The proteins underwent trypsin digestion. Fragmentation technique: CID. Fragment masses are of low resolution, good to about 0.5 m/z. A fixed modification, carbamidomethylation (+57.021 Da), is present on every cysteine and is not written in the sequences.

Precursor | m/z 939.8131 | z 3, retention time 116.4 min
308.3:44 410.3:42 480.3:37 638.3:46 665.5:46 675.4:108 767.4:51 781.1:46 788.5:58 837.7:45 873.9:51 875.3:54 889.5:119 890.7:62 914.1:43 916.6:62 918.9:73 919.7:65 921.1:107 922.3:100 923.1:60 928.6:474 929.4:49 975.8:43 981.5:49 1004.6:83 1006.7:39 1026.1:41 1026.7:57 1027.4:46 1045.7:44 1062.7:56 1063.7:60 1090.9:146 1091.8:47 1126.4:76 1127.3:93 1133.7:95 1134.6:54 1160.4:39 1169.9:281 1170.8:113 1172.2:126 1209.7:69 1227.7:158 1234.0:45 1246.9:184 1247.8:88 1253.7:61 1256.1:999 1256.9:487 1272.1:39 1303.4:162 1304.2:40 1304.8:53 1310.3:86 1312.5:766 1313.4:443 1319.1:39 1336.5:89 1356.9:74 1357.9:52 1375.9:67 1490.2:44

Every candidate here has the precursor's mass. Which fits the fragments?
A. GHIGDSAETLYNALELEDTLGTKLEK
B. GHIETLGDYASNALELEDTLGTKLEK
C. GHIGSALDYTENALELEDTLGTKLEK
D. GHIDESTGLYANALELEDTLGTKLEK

GHIGDSAETLYNALELEDTLGTKLEK, listed as A. Per candidate, the matched b and y ions number 24 for A, 15 for B, 16 for C and 14 for D.

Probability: 99%
Ion assignments:
308.3: b3
480.3: b5
638.3: b7
665.5: b13++
675.4: y6
767.4: b8
788.5: y7
889.5: y8
890.7: y8 iso1
921.1: y25+++
975.8: y17++
981.5: b10
1004.6: y9
1026.1: y18++
1090.9: y19++
1133.7: y10
1134.6: y10 iso1
1169.9: y21++
1256.1: y23++
1303.4: y24-H2O++
1312.5: y24++
1336.5: b25++
1375.9: y12